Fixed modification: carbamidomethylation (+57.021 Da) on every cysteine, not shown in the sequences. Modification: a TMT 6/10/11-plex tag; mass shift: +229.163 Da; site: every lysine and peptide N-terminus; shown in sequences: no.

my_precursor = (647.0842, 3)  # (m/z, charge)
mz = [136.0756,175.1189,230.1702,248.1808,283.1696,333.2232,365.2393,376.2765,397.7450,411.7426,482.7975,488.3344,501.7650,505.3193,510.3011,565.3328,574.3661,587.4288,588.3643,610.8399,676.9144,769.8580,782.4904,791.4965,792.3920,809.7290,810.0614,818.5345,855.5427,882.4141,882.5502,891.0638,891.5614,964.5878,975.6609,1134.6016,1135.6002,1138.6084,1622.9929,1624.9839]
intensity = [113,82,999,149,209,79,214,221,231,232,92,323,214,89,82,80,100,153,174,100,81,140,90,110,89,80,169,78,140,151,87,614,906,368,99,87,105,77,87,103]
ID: KYVDKLEK - high
Precursor mass error: -0.9 ppm; Share of listed intensity explained: 35%; Backbone bonds with an ion: 4 of 7; Taxon: Rattus norvegicus
Matched peaks: imm. Y = 136.0756, intact tag = 230.1702, y1 = 376.2765, b4(2+) = 482.7975, y4(2+) = 488.3344, y2 = 505.3193, b1 = 587.4288, y7(2+) = 676.9144, b7(2+) = 782.4904, b4 = 964.5878, y4 = 975.6609

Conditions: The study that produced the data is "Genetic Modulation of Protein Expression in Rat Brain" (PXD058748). Sample source (organism): Rattus norvegicus. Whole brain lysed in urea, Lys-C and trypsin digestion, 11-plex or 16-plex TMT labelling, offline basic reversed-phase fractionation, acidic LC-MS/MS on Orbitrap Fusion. Protease used: trypsin. The mass spectrometer used was Orbitrap Fusion, with HCD as the fragmentation method.